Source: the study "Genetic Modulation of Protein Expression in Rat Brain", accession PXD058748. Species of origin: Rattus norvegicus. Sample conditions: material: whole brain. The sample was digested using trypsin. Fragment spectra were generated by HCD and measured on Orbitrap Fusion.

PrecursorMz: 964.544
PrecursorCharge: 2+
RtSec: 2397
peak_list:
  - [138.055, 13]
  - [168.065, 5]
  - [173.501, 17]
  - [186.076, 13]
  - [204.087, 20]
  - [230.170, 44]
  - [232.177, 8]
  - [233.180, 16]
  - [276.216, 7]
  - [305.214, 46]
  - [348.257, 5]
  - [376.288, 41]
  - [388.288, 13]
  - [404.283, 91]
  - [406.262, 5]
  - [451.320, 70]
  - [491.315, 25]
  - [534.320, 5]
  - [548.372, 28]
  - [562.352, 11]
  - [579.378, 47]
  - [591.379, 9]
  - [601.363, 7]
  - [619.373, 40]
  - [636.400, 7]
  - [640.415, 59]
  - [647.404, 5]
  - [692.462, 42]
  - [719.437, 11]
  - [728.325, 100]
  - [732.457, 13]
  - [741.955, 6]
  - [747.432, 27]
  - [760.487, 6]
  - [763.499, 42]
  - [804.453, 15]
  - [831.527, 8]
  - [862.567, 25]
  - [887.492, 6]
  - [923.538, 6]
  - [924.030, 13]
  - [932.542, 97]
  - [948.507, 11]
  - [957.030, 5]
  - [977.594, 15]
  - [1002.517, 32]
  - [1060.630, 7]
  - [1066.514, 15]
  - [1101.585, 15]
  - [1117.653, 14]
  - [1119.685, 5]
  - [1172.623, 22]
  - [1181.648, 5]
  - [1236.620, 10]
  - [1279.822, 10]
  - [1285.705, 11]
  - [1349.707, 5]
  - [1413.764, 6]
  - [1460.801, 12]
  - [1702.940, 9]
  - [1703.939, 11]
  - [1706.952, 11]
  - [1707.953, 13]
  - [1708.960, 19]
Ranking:
1) [+304.2071]-VSQQGM[+15.9949]DVALQK[+304.2071] [99%]
Chemical formula: C70[13C]14H144N18[15N]4O26S; Explained intensity: 61%; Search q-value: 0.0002; Organism: Rattus norvegicus; Neutral mass: 1927.073 Da
Peak annotations: whole tag at 305.214, a_1 at 376.288, b_1 at 404.283, y_1 at 451.320, b_2 at 491.315, y_2-NH3 at 562.352, y_2 at 579.378, a_3 at 591.379, b_3-H2O at 601.363, b_3 at 619.373, y_3 at 692.462, a_4 at 719.437, b_4 at 747.432, y_4 at 763.499, b_5 at 804.453, y_5 at 862.567, b_6-CH4SO at 887.492, precursor-CH4SO 2+ at 932.542, y_6 at 977.594, b_7-CH4SO at 1002.517, y_7-CH4SO at 1060.630, b_7 at 1066.514, b_8-CH4SO at 1101.585, y_8-CH4SO at 1117.653, b_9-CH4SO at 1172.623, y_8 at 1181.648, b_9 at 1236.620, b_10-CH4SO at 1285.705, b_10 at 1349.707, b_11-CH4SO at 1413.764, y_11-CH4SO at 1460.801